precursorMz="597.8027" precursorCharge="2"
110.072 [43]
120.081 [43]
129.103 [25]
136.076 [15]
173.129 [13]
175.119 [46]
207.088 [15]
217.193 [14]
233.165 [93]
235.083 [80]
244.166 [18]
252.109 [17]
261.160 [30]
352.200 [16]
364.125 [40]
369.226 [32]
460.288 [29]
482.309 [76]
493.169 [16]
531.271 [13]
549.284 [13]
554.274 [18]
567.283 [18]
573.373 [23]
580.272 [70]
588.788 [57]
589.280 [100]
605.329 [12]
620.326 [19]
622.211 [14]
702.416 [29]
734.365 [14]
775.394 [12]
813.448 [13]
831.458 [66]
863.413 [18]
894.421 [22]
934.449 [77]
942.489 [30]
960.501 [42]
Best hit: FIAEEATASGAK
Match probability: 0.90
Elemental formula: C52H83N13O19 | Mass error: -1.6 ppm | Backbone bonds with an ion: 4 of 11 | Precursor neutral mass: 1193.591 Da | Residues the ladder does not order: F1-I2, A6-K12
Fragment ions:
m/z 120.081: imm. F
m/z 129.103: y1-18
m/z 233.165: a2
m/z 261.160: b2
m/z 605.329: y7
m/z 734.365: y8
m/z 863.413: y9
m/z 934.449: y10

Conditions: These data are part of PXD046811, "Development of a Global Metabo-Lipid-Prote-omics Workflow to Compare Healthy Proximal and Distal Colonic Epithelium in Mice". The sample analysed here came from Mus musculus. Sample details: genotype: wild type; health: healthy. The proteins were cleaved with trypsin. Instrument: Q Exactive HF-X, HCD.